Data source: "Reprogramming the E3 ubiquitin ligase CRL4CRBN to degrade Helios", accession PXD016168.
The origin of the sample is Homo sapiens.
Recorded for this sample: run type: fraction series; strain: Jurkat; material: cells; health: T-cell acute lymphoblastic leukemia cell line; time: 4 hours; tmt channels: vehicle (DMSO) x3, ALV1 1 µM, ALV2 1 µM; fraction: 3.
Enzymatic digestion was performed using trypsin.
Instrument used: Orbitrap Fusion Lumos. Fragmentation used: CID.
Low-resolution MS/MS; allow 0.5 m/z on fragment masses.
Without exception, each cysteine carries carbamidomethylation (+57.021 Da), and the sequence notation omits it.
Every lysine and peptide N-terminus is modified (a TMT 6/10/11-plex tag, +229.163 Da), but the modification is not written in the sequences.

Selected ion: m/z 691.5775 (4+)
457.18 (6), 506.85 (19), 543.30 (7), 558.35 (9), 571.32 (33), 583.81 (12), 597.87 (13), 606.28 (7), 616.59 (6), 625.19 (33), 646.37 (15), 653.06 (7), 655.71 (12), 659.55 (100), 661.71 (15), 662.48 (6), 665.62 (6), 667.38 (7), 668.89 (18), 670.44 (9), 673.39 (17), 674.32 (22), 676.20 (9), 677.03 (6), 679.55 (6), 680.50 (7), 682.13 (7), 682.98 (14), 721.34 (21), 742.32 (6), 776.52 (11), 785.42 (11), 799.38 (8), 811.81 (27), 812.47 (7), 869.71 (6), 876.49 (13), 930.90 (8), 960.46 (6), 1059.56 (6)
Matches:
1. EWTPCGPHQGQDEGRGPAPGSGTR [probable, 90%]
PTMs: only the fixed ones; Theoretical neutral mass: 2762.2782 Da; Precursor mass error: +1.0 ppm; Bonds covered: 9 of 23
Peak annotations:
571.32	y12 2+
811.81	b12 2+
721.34	y15 2+
506.85	y11 2+
661.71	b9 2+
646.37	b3
876.49	b13 2+
597.87	b8 2+
655.71	b15 3+
785.42	y16 2+
799.38	y9
930.90	y19 2+
960.46	b6
1059.56	y21 2+
742.32	y8